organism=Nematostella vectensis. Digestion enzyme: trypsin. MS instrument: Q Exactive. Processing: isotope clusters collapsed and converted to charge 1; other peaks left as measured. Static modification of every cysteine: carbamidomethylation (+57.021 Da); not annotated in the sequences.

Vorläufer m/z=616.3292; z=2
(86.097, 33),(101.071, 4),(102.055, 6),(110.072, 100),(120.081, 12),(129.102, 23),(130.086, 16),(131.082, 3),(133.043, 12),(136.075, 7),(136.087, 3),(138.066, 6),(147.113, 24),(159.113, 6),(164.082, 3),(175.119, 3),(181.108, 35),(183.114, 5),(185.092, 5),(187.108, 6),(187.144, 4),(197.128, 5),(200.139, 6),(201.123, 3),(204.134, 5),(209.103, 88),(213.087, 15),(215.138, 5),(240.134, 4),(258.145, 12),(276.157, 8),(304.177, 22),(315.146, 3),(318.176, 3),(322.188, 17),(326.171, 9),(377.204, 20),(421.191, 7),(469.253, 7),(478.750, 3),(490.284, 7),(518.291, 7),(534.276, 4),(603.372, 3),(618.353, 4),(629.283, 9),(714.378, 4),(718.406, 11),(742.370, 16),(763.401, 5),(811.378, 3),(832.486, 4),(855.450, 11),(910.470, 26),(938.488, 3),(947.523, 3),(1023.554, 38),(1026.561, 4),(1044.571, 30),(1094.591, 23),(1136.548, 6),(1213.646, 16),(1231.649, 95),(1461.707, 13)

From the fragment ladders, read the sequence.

Neutral mass 1230.644 Da (precursor m/z 616.3292, 2+).

y series, read from the C-terminus, starting from water plus a proton (19.018):
y1 147.113: +128.095 = K
y2 276.157: +129.044 = E
y3 377.204: +101.047 = T
y4 490.284: +113.080 = L/I
y5 603.372: +113.088 = L/I
y6 763.401: +160.029 = C(+57.02)
y7 910.470: +147.069 = F
y8 1023.554: +113.084 = L/I
y9 1094.591: +71.037 = A
MH+ - last y ion: 137.06 = H

b series | from N-terminus | start H+ (1.007):
b2 209.103: +208.096 = a gap, perhaps A + H
b3 322.188: +113.085 = L/I
b4 469.253: +147.065 = F
b5 629.283: +160.030 = C(+57.02)
b6 742.370: +113.087 = L/I
b7 855.450: +113.080 = L/I
Delta (MH+ - H2O - last b): 358.19 = a stretch that the mass alone does not identify

The sequence assigned to this spectrum is HAIFCLLTEK, and its computed mass is 1230.643 Da. Note that the steps do not separate L from I.

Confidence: 99%
Fragment assignments:
110.072	imm. H
1231.649	p
209.103	b2
1023.554	y8
181.108	a2
86.097	imm. L/I
910.470	y7
147.113	y1
129.102	y1-H2O
1094.591	y9
304.177	b3-H2O
377.204	y3
322.188	b3
742.370	b6
130.086	y1-NH3
258.145	y2-H2O
133.043	imm. C(cam)
120.081	imm. F
855.450	b7
629.283	b5
276.157	y2
490.284	y4
469.253	b4
421.191	int. IFC
102.055	imm. E
763.401	y6
215.138	int. LT
197.128	int. LT-H2O
534.276	b9-H2O^2+
714.378	a6
187.144	int. LT-CO
315.146	b5^2+
478.750	b8^2+
938.488	b8-H2O
603.372	y5